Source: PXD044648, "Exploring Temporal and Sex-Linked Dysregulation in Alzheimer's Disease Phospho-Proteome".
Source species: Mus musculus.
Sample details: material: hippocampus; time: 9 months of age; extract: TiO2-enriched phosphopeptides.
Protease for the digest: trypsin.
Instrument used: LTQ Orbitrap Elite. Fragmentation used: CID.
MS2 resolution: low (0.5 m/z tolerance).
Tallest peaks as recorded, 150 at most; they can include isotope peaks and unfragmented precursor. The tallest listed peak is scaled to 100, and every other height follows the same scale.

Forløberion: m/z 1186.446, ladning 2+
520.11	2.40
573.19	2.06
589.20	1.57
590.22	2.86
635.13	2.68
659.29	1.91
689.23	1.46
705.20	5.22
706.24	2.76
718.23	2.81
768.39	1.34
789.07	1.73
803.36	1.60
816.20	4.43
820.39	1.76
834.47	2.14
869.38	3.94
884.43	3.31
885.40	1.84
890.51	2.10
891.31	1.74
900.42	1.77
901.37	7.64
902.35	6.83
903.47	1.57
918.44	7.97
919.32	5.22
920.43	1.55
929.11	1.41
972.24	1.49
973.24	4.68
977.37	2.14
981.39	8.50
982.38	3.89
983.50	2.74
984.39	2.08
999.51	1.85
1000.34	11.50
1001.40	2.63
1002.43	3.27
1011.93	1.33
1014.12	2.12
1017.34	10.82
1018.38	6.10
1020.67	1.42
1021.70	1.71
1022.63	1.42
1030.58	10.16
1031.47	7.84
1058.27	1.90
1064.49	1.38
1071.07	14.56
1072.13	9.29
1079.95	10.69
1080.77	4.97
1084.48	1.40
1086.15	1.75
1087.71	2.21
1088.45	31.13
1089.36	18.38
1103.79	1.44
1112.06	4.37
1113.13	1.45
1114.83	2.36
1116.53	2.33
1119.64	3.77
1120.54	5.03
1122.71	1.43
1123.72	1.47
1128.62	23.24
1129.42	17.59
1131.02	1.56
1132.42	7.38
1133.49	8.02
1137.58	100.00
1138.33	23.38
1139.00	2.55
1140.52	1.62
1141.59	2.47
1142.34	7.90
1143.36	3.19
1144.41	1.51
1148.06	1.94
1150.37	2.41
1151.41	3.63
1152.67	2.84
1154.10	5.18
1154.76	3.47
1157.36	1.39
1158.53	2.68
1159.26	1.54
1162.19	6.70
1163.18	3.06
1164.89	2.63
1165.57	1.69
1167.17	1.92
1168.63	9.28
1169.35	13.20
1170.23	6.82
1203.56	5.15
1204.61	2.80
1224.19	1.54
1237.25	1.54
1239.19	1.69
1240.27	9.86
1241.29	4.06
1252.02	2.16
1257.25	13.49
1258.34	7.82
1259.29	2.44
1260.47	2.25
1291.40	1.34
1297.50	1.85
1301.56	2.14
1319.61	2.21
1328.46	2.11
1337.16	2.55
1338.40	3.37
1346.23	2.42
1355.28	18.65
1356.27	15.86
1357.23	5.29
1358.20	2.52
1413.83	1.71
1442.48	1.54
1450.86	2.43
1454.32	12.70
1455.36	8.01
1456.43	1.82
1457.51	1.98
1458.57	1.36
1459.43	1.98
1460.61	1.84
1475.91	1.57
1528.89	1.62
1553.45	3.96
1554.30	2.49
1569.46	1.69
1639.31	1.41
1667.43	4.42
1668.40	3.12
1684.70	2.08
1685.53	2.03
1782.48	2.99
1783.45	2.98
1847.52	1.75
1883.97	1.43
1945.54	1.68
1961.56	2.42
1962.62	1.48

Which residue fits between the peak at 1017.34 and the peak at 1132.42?
The gap equals 115.08 and corresponds to aspartate (D), which has a residue mass of 115.03.

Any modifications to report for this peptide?
Yes. Present: phosphorylation on S13 and phosphorylation on T15.

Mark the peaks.
520.11: y4
635.13: y5 +D
816.20: y6 +T[Phospho]
1169.35: y9 +GS[Phospho]E
1240.27: y10 +A
1355.28: y11 +D
1454.32: y12 +V
1553.45: y13 +V
1667.43: y14 +N
1782.48: y15 +D
1030.58: y17^2 +NY
1079.95: y18^2 +V
590.22: b5
705.20: b6 +D
918.44: b8 +NV
1017.34: b9 +V
1132.42: b10 +D
1203.56: b11 +A
718.23: y6-H3PO4
1014.12: y8-H3PO4
1142.34: y10-H3PO4
1257.25: y11-H3PO4
1569.46: y14-H3PO4
1684.70: y15-H3PO4
1961.56: y17-H3PO4
981.39: y17-H3PO4^2
573.19: b5-NH3
901.37: b8-NH3
1000.34: b9-NH3
1458.57: b14-H3PO4
1071.07: y9-H3PO4 or y18-H2O^2
1137.58: parent-H3PO4^2
706.24: b6+i
919.32: b8+i
1001.40: b9-NH3+i
1018.38: b9+i
1143.36: y10-H3PO4+i
1170.23: y9+i
1204.61: b11+i
1241.29: y10+i
1258.34: y11-H3PO4+i
1554.30: y13+i
1668.40: y14+i
1685.53: y15-H3PO4+i
1783.45: y15+i
1962.62: y17-H3PO4+i

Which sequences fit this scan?
NVVNYDNVVDAGS[Phospho]ET[Phospho]DEEDK 0.99

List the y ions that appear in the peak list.
y4, y5, y6, y9, y10, y11, y12, y13, y14, y15, y17 and y18.

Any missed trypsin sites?
No site was missed.

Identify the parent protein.
Zinc finger E-box-binding homeobox 2 (Zeb2, Q9R0G7), residues 24 to 43.